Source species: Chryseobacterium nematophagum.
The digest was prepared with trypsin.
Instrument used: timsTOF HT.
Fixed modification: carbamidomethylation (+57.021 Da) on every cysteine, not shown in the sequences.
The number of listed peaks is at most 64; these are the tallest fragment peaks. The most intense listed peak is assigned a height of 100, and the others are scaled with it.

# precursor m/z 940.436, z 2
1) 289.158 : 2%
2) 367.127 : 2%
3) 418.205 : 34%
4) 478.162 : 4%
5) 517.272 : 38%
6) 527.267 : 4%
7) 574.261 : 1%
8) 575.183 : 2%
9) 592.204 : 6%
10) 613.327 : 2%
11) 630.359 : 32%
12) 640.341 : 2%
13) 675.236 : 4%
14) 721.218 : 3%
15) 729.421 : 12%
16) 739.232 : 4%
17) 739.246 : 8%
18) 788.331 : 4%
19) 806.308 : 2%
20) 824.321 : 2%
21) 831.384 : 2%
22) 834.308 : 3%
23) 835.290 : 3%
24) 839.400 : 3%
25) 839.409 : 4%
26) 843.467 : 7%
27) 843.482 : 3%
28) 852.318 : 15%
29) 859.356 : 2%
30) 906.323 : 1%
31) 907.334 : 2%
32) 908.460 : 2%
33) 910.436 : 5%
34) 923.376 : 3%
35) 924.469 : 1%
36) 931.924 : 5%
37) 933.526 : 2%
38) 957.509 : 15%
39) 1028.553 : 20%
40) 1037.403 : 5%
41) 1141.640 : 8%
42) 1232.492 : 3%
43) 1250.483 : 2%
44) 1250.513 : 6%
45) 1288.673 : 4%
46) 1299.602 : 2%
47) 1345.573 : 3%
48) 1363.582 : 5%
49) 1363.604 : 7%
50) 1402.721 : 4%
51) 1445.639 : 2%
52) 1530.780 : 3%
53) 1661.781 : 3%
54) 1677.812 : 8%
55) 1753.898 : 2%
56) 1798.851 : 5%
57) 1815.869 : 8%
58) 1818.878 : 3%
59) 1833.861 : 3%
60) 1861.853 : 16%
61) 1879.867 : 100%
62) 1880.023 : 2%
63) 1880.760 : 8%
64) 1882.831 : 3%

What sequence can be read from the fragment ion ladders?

The precursor m/z of 940.436 at charge 2+ translates to a neutral mass of 1878.857 Da.

For the y series, read from the C-terminus and start from water plus a proton (19.018):
y2 289.158: +270.140 = tentatively N + R, order unknown
y3 418.205: +129.047 = E
y4 517.272: +99.067 = V
y5 630.359: +113.087 = L/I
y6 729.421: +99.062 = V
y7 843.467: +114.046 = N
y8 957.509: +114.042 = N
y9 1028.553: +71.044 = A
y10 1141.640: +113.087 = L/I
y11 1288.673: +147.033 = M(+15.99)
y12 1402.721: +114.048 = N
y13 1530.780: +128.059 = Q
y14 1677.812: +147.032 = M(+15.99)
Last y ion to MH+: 202.05 = tentatively D + S, order unknown

The b ions, taken from the N-terminus, build up from a proton (1.007):
b 478.162: +477.155 = a gap (residues unknown)
b 592.204: +114.042 = N
b 739.232: +147.028 = M(+15.99)
b 852.318: +113.086 = L/I
b 1037.403: +185.085 = tentatively A + N, or G + Q, order unknown
b 1250.513: +213.110 = tentatively G + R, or N + V, order unknown
b 1363.604: +113.091 = L/I

That gives [202.05]M(+15.99)QNM(+15.99)LANNVLVE[270.140]; these steps do not settle the rest. L stands for leucine or isoleucine, which have the same mass.

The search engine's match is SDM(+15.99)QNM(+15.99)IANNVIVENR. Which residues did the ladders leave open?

SD accounts for the 202.05 gap (calc. 202.059).
NR accounts for the 270.140 gap (calc. 270.144).
The whole peptide comes to 1878.856 Da, against 1878.857 measured.

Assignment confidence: 99%
Assignments: 1879.867 (p), 517.272 (y4), 418.205 (y3), 630.359 (y5), 1028.553 (y9), 852.318 (b7), 957.509 (y8), 729.421 (y6), 1141.640 (y10), 1677.812 (y14), 1363.604 (b12), 843.467 (y7), 592.204 (b5), 1250.513 (b11), 931.924 (p-NH3(2+)), 1037.403 (b9), 839.409 (y14(2+)), 788.331 (b7-CH4SO), 1402.721 (y12), 478.162 (b4), 739.232 (b6), 1288.673 (y11), 923.376 (b8), 1345.573 (b12-H2O), 1232.492 (b11-H2O), 835.290 (b7-NH3), 1530.780 (y13), 834.308 (b7-H2O), 721.218 (b6-H2O), 575.183 (b5-NH3), 289.158 (y2), 1445.639 (b13-NH3), 613.327 (y5-NH3), 907.334 (b8-NH3 isotope), 1299.602 (b12-CH4SO), 906.323 (b8-NH3)